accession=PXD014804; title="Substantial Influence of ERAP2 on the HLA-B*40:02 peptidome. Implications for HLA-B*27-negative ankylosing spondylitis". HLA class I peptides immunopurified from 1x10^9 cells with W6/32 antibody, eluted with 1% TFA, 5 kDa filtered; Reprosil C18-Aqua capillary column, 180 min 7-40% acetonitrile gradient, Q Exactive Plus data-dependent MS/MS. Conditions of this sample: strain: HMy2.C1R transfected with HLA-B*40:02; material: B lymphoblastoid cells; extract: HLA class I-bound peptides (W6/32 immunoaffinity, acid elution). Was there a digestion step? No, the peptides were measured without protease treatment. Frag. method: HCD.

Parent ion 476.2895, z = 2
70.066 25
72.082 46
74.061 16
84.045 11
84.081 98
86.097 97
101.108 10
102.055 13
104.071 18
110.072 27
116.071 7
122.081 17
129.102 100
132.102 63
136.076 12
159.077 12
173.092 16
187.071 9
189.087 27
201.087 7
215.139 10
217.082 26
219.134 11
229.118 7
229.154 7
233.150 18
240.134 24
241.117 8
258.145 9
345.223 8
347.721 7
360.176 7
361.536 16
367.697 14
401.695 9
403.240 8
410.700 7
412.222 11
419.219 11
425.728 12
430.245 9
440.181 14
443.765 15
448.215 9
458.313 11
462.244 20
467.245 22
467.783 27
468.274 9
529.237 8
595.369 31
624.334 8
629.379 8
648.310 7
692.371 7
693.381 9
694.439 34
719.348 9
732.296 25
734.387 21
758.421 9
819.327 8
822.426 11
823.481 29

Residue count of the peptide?
The peptide has 8 residues.

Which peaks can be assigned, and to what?
345.22: y3; 458.31: y4; 595.37: y5; 694.44: y6; 347.72: y6++; 823.48: y7; 258.15: b2; 403.24: y7-H2O++; 240.13: b2-H2O; 241.12: b2-NH3; 101.11: a1; 467.78: parent-NH3++; 72.08: imm. V; 84.05: imm. E-H2O; 84.08: imm. K-NH3; 86.10: imm. L/I; 102.06: imm. E; 110.07: imm. H

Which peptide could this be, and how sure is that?
1. KEVHIRVA	secure

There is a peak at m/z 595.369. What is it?
Ion y5 is the peak at m/z 595.369: the last 5 residues (HIRVA), charge 1+.

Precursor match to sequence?
Compared with the calculated m/z (476.2904), the error amounts to -1.8 ppm.

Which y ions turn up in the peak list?
y3, y4, y5, y6 and y7.

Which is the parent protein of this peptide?
Amidophosphoribosyltransferase (PPAT, Q06203), residues 411 to 418.